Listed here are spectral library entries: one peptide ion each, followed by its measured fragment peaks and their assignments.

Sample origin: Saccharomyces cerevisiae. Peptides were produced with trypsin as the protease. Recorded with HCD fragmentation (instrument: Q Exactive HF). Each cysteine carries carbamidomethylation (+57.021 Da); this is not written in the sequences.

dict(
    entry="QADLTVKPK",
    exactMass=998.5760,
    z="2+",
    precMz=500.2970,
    data=[(101.071, 8.7, "a(1)"), (102.055, 9.1), (110.072, 37.1), (120.081, 38.4), (129.102, 100.0, "y(1)-H2O"), (130.087, 24.9, "y(1)-NH3"), (136.076, 40.4), (141.102, 38.9), (143.118, 28.9), (147.113, 42.3, "y(1)"), (155.081, 12.6), (157.097, 8.6), (158.093, 8.5), (169.097, 32.3), (171.113, 8.8), (172.108, 9.4, "a(2)"), (173.129, 7.3), (175.119, 29.8), (177.102, 20.1), (183.113, 11.9), (184.072, 12.5), (185.056, 8.5), (185.092, 7.5), (201.124, 17.3), (202.083, 13.0), (226.155, 16.8, "y(2)-H2O"), (230.077, 32.4), (244.166, 50.5, "y(2)"), (246.181, 9.7), (258.145, 8.5), (284.088, 7.2), (298.102, 10.8, "b(3)-NH3"), (301.113, 9.4), (312.154, 8.0), (328.696, 19.5), (329.196, 26.9), (329.698, 28.7), (347.229, 7.3), (372.261, 14.4, "y(3)"), (383.191, 8.0), (435.254, 7.1), (452.225, 22.7), (465.251, 25.8), (471.331, 9.2, "y(4)"), (485.770, 72.9), (491.293, 19.7, "prec-H2O 2+"), (491.788, 11.0, "prec-NH3 2+"), (493.243, 9.7), (494.224, 10.0), (572.384, 19.1, "y(5)"), (599.294, 31.7), (600.335, 14.9), (605.320, 10.2), (685.356, 12.0), (700.341, 37.4), (704.383, 7.2), (738.411, 7.0, "b(7)-H2O"), (761.403, 24.3), (771.380, 28.5), (800.493, 8.0, "y(7)"), (817.476, 7.3), (832.441, 37.2), (888.502, 15.6), (896.393, 10.2)]
)
Match confidence: high, 99%

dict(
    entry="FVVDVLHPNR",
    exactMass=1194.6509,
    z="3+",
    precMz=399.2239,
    data=[(103.055, 2.6), (110.072, 20.1, "imm. H"), (120.081, 100.0, "imm. F"), (164.118, 1.3), (166.061, 1.1), (169.097, 2.1), (171.149, 6.6, "internal VV-CO"), (175.119, 7.2, "y(1)"), (185.165, 1.4), (187.108, 7.9, "internal VD-CO"), (189.123, 4.9), (199.145, 2.4, "internal VV"), (212.103, 1.0, "internal PN"), (215.103, 12.6, "internal VD"), (219.149, 41.6, "a(2)"), (223.155, 1.6, "internal LH-CO"), (235.120, 1.4, "internal HP"), (247.144, 7.0, "b(2)"), (251.151, 4.4, "internal LH"), (262.140, 13.6, "y(4) 2+"), (272.136, 2.1, "y(2)-NH3"), (286.177, 1.4), (289.162, 2.1, "y(2)"), (296.153, 1.5), (314.171, 14.7, "internal VVD"), (318.683, 5.5, "y(5) 2+"), (324.145, 4.5), (328.188, 1.2, "internal DVL"), (350.221, 2.5, "internal VLH"), (368.215, 5.8, "y(6) 2+"), (369.188, 5.2, "y(3)-NH3"), (386.214, 43.9, "y(3)"), (406.210, 1.2), (425.730, 8.6, "y(7) 2+"), (437.248, 1.0), (465.245, 3.0, "internal DVLH"), (466.258, 1.2, "y(8)-H2O 2+"), (475.264, 8.8, "y(8) 2+"), (495.210, 5.1), (505.265, 1.6, "y(4)-H2O"), (506.247, 1.7, "y(4)-NH3"), (523.273, 29.1, "y(4)"), (536.318, 2.2), (564.314, 2.3), (580.300, 6.7), (608.294, 11.0), (636.357, 17.0, "y(5)"), (735.427, 8.0, "y(6)"), (833.426, 1.1, "y(7)-NH3"), (850.453, 14.0, "y(7)")]
)
Match confidence: high, 99%

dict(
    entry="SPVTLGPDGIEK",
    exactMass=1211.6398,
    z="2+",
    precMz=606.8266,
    data=[(110.072, 12.8), (116.071, 6.0), (120.081, 11.0), (127.087, 6.2, "internal GP-CO"), (129.103, 20.2, "y(1)-H2O"), (130.087, 11.0, "y(1)-NH3"), (136.076, 17.8), (143.082, 4.9), (147.113, 18.5, "y(1)"), (155.082, 5.0, "internal GP"), (157.097, 47.0, "a(2)"), (159.092, 6.8), (169.134, 19.1, "internal PV-CO"), (171.077, 5.7), (171.113, 4.9, "internal LG"), (173.129, 8.4, "internal VT-CO"), (175.119, 8.9), (185.092, 52.4, "b(2)"), (187.144, 5.7, "internal TL-CO"), (189.087, 5.5), (197.129, 14.4, "internal PV"), (199.181, 4.7), (201.124, 10.4, "internal VT"), (215.139, 6.0, "internal TL"), (240.134, 4.7), (242.114, 6.3), (258.145, 9.3, "y(2)-H2O"), (263.140, 7.2), (266.150, 14.8, "b(3)-H2O"), (270.109, 7.5, "internal GPD"), (274.123, 12.2), (276.156, 9.6, "y(2)"), (280.166, 12.3, "internal PVT-H2O"), (284.160, 23.5, "b(3)"), (296.200, 5.0), (298.175, 9.2, "internal PVT"), (323.173, 5.4), (324.176, 6.0), (341.183, 6.3), (355.199, 4.7), (367.198, 30.3, "b(4)-H2O"), (385.209, 20.1, "b(4)"), (387.205, 7.0), (388.209, 13.0), (412.219, 10.0), (440.215, 7.8), (446.262, 27.4, "y(4)"), (470.299, 5.3), (480.284, 10.1, "b(5)-H2O"), (507.268, 5.9), (523.251, 4.8), (541.262, 4.6), (546.293, 5.5), (554.308, 4.8, "y(11)-H2O 2+"), (569.254, 6.6), (586.331, 6.2), (658.341, 28.3, "y(6)"), (697.353, 7.1, "y(7)-H2O"), (715.363, 100.0, "y(7)"), (739.357, 5.3), (828.448, 45.4, "y(8)"), (911.483, 5.9, "y(9)-H2O"), (929.495, 82.8, "y(9)"), (1028.562, 25.5, "y(10)")]
)
Match confidence: high, 99%

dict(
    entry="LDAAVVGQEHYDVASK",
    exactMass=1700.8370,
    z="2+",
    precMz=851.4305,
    data=[(110.072, 32.3, "imm. H"), (129.103, 41.8, "y(1)-H2O"), (130.066, 16.7), (136.076, 34.7, "imm. Y"), (147.113, 18.4, "y(1)"), (159.092, 30.1), (167.093, 50.5), (229.118, 21.8, "b(2)"), (234.145, 17.8, "y(2)"), (251.151, 17.8), (252.109, 41.8), (273.135, 77.0), (292.140, 32.9), (300.155, 29.7, "b(3)"), (301.129, 61.3), (313.130, 17.0), (330.156, 40.6), (350.148, 16.5), (351.178, 19.4), (357.178, 20.9, "internal DAAV"), (358.150, 31.5), (371.193, 31.6, "b(4)"), (388.198, 31.5), (458.301, 42.2), (464.193, 64.6), (470.263, 19.4, "b(5)"), (500.239, 22.4), (565.273, 16.8), (583.286, 100.0, "b(11)-H2O 2+"), (617.304, 18.3), (637.309, 28.2), (640.318, 34.7), (649.806, 25.3, "b(12) 2+"), (709.371, 18.7), (716.325, 16.8), (736.375, 17.9), (737.367, 47.3, "y(14) 2+"), (752.340, 34.6), (787.432, 95.1), (806.385, 23.3), (819.404, 16.0, "y(7)"), (823.412, 26.7), (833.399, 22.7), (834.383, 25.6), (842.920, 17.0, "prec-NH3 2+"), (876.445, 29.1), (958.482, 16.8), (967.498, 19.1), (989.532, 20.4), (1007.468, 16.5), (1024.522, 21.5), (1082.523, 31.1), (1102.617, 23.1), (1120.543, 42.0), (1133.523, 40.5, "y(10)"), (1139.547, 32.7), (1181.593, 33.2), (1232.596, 37.6, "y(11)"), (1238.614, 26.4), (1298.607, 27.8, "b(12)"), (1344.655, 24.4), (1389.630, 29.6), (1401.687, 18.5), (1451.716, 17.4)]
)
Match confidence: fairly high, 90%